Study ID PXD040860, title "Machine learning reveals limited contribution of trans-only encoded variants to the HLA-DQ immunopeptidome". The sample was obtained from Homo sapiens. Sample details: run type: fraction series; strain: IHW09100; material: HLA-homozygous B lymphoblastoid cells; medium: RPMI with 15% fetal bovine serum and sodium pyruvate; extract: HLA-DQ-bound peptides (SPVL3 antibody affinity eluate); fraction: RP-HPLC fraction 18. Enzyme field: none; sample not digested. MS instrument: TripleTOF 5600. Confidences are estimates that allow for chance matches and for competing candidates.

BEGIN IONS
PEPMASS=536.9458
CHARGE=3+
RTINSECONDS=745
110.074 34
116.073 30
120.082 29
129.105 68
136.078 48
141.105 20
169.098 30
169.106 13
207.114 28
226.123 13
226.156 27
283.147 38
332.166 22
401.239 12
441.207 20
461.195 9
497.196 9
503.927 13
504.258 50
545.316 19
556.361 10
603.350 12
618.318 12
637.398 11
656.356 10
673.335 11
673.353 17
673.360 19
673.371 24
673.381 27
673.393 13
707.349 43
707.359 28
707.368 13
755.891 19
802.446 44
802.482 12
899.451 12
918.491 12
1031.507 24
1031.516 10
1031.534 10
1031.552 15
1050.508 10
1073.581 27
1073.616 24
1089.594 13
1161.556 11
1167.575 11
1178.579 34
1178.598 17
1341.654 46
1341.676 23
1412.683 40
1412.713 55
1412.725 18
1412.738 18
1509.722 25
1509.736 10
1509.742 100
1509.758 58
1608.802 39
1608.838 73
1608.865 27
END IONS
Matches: {"VPAYFNDAQRQATK": "99%"}
PTMs: none
Molecular formula: C71H109N21O22
Mass error: +6.2 ppm
Backbone bonds with an ion: 7 of 13
Residues the ladder does not order: N6-D7, A8-Q9, R10-K14
Ion assignments: {"120.082": "immonium F", "136.078": "immonium Y", "603.350": "y5", "802.446": "y7", "899.451": "y8-H2O", "1031.516": "y9", "1161.556": "y10-NH3", "1178.598": "y10", "1341.654": "y11", "1412.683": "y12", "1509.742": "y13", "1608.802": "precursor"}